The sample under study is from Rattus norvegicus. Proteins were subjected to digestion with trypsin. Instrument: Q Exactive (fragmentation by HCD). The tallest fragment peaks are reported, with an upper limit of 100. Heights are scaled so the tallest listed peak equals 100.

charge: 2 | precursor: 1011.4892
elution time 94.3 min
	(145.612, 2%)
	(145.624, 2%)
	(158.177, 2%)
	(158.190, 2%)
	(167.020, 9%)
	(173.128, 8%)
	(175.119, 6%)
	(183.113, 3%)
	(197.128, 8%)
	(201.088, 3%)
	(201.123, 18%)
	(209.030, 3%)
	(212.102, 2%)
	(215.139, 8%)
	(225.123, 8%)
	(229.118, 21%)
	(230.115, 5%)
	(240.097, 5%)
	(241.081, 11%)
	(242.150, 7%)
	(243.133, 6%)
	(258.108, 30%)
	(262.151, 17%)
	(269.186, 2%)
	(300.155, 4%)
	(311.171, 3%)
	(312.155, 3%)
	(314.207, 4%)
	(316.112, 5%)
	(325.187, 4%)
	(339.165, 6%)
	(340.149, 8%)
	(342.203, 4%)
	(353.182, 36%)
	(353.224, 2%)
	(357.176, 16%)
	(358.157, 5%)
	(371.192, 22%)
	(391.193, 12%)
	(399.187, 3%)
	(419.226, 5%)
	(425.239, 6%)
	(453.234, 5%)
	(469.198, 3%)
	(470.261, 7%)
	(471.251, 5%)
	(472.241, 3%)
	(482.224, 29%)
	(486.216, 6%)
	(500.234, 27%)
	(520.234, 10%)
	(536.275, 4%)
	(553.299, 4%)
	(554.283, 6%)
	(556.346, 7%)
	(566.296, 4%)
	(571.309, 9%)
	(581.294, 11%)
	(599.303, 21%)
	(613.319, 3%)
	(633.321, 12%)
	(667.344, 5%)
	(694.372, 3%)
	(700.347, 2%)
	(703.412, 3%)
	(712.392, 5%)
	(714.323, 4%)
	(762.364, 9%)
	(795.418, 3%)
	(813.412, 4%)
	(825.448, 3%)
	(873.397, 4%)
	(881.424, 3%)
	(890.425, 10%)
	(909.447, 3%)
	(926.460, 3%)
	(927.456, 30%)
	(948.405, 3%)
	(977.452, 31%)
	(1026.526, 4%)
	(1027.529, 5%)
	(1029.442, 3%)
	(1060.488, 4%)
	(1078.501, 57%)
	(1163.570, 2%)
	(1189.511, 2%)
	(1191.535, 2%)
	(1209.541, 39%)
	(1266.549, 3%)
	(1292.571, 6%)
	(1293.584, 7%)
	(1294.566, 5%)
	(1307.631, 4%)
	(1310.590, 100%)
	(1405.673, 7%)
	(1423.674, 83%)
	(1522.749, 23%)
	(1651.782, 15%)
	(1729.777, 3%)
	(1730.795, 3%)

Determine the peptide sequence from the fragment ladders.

The precursor has m/z 1011.4892 and charge 2+, which gives a neutral mass of 2020.964 Da.

y series, C-terminal end first, starting from the mass of water plus a proton (19.018):
y1 175.119: +156.101 = R
y2 262.151: +87.032 = S
y3 391.193: +129.042 = E
y4 520.234: +129.041 = E
y5 633.321: +113.087 = L/I
y6 762.364: +129.043 = E
y7 890.425: +128.061 = Q
y8 977.452: +87.027 = S
y9 1078.501: +101.049 = T
y10 1209.541: +131.040 = M
y11 1310.590: +101.049 = T
y12 1423.674: +113.084 = L/I
y13 1522.749: +99.075 = V
y14 1651.782: +129.033 = E
Gap from the last y ion to MH+: 370.19 = an unassigned stretch

b series, reading in from the N-terminus, initial value a proton (1.007):
b2 243.133: +242.126 = maybe E + L/I, or K + N; order not shown
b3 371.192: +128.059 = Q
b4 500.234: +129.042 = E
b5 599.303: +99.069 = V
b6 712.392: +113.089 = L/I

Together the steps give [242.126]QEVLTMTSQELEESR, with each open stretch written as its mass. Read L as L or I.

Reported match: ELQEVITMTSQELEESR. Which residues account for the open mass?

242.126: EL, 242.127 by calculation
Total: 2020.962 Da calculated, 2020.964 Da from the precursor.

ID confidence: 99%
Assignments:
175.119,y(1)
201.123,int. EV-CO
215.139,a(2)
225.123,b(2)-H2O
229.118,int. EV
230.115,int. QE-CO
240.097,int. QE-H2O
242.150,int. LQ
243.133,b(2)
258.108,int. QE
262.151,y(2)
314.207,int. VIT
339.165,int. QEV-H2O
342.203,int. EVI
353.182,b(3)-H2O
357.176,int. QEV
371.192,b(3)
391.193,y(3)
470.261,int. LQEV
472.241,a(4)
482.224,b(4)-H2O
500.234,b(4)
520.234,y(4)
571.309,a(5)
581.294,b(5)-H2O
599.303,b(5)
633.321,y(5)
694.372,b(6)-H2O
712.392,b(6)
762.364,y(6)
795.418,b(7)-H2O
873.397,y(7)-NH3
881.424,y(15)-H2O++
890.425,y(7)
926.460,b(8)-H2O
927.456,b(8)-NH3
977.452,y(8)
1060.488,y(9)-H2O
1078.501,y(9)
1191.535,y(10)-H2O
1209.541,y(10)
1292.571,y(11)-H2O
1293.584,y(11)-H2O isotope
1310.590,y(11)
1405.673,y(12)-H2O
1423.674,y(12)
1522.749,y(13)
1651.782,y(14)